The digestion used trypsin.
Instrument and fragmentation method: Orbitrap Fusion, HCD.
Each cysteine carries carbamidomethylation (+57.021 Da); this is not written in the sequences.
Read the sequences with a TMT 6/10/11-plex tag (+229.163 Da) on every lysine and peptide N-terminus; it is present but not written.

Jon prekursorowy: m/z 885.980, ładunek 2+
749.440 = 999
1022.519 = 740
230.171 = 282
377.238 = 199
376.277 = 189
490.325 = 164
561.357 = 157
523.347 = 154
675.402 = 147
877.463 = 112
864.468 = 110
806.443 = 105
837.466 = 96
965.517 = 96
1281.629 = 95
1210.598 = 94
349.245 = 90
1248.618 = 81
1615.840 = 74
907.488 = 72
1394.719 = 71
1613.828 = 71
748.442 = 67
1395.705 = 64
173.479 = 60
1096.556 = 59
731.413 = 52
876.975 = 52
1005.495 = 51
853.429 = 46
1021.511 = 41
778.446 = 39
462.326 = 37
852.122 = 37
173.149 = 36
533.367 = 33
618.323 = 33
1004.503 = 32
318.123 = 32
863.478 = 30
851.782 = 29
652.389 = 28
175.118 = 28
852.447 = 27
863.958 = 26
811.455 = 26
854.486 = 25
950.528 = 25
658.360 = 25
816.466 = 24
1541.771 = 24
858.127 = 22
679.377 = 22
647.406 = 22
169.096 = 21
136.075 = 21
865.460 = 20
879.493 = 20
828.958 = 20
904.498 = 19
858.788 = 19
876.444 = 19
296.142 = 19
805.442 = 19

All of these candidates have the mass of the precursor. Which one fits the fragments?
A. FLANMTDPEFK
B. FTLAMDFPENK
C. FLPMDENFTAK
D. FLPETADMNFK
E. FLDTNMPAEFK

Answer: A (FLANMTDPEFK). Compare the matched b and y ions: 18 for A, 7 for B, 6 for C, 8 for D and 9 for E.

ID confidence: high
Fragment annotation: 749.440 y4+, 1022.519 b7+, 230.171 cleaved tag, 377.238 b1+, 376.277 y1+, 490.325 b2+, 561.357 b3+, 523.347 y2+, 675.402 b4+, 877.463 p-NH3++, 864.468 y5+, 806.443 b5+, 965.517 y6+, 1281.629 y9+, 1210.598 y8+, 349.245 a1+, 1248.618 b9+, 907.488 b6+, 1394.719 y10+, 1096.556 y7+, 876.975 p-H2O++, 1005.495 b7-NH3+, 778.446 a5+, 462.326 a2+, 533.367 a3+, 1004.503 b7-H2O+, 652.389 y3+, 647.406 a4+, 879.493 a6+